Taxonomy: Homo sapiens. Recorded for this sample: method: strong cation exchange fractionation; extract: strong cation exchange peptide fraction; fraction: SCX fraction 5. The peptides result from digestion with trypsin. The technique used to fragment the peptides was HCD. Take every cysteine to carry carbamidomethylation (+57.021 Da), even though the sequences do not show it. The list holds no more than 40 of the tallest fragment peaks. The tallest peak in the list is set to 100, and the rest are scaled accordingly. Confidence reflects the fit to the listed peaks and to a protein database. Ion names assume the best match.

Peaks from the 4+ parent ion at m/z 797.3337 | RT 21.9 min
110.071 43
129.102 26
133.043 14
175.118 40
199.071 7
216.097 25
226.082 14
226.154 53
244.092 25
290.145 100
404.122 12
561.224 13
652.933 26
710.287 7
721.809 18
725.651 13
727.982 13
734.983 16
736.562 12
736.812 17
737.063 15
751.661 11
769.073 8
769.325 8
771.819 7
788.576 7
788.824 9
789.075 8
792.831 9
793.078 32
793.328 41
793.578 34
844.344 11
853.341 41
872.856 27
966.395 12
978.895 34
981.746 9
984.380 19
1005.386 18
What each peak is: 110.071 -> imm H, 133.043 -> imm C(cam), 175.118 -> y1, 216.097 -> a2, 226.082 -> b2-H2O, 226.154 -> int. PK, 244.092 -> b2, 290.145 -> y2, 404.122 -> b3, 561.224 -> y10 2+, 652.933 -> y21 3+, 710.287 -> y14 2+, 721.809 -> b12 2+, 727.982 -> y23 3+, 734.983 -> b22 3+, 736.562 -> y29 4+, 736.812 -> y29 4+ 13C, 737.063 -> y29 4+ 13C2, 751.661 -> y24 3+, 792.831 -> precursor-H2O 4+, 793.078 -> precursor-NH3 4+, 793.328 -> precursor-NH3 4+ 13C, 793.578 -> precursor-NH3 4+ 13C2, 844.344 -> y18 2+, 853.341 -> y8, 872.856 -> y19 2+, 966.395 -> b29 3+, 978.895 -> y21 2+, 981.746 -> y29 3+, 984.380 -> y9, 1005.386 -> b8
Peptide candidates:
#1 NECNQCKAPKPDGPGGGPGGSHMGGNYGDDR - very likely
Modified residues: only the fixed ones | Precursor mass error: -1.3 ppm | Matched intensity: 89% | Backbone bonds with an ion: 13 of 30 | Species: Homo sapiens | Neutral mass: 3185.306 Da | Order taken from the database: N1-E2, N4-K7, P9-K10, P11-D12, P14-G17, P18-S21, G24-D29